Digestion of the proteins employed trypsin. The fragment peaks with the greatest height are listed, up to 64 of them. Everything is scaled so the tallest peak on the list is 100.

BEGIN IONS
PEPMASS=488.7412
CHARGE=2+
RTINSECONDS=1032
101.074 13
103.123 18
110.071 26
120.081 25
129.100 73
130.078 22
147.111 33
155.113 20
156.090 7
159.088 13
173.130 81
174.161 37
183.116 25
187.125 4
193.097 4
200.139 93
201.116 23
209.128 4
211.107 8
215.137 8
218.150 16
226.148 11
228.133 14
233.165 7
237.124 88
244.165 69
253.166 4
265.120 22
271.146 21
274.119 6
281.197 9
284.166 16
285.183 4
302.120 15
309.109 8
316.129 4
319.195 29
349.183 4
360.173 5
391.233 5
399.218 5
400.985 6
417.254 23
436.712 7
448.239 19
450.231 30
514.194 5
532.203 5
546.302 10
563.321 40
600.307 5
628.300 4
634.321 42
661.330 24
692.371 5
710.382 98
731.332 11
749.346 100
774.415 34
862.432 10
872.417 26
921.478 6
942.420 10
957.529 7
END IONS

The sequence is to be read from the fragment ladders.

A precursor at m/z 488.7412 with charge 2+ means a neutral mass of 975.468 Da.

y ions: C-terminus first, starting mass water plus a proton (19.018):
y1 147.111: +128.093 = K
y2 218.150: +71.039 = A
y3 319.195: +101.045 = T
y4 448.239: +129.044 = E
y5 634.321: +186.082 = W
y6 749.346: +115.025 = D
y7 862.432: +113.086 = L/I
From the last y ion to the whole peptide (MH+): 114.04 = N

NLDWETAK, calculated mass 975.466 Da, is the peptide that was matched. Telling L from I takes more than these masses.

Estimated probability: 99%
Identified fragments: 147.111: y(1) | 200.139: a(2) | 211.107: b(2)-NH3 | 218.150: y(2) | 228.133: b(2) | 319.195: y(3) | 448.239: y(4) | 532.203: internal-DWET | 634.321: y(5) | 731.332: y(6)-H2O | 749.346: y(6) | 862.432: y(7)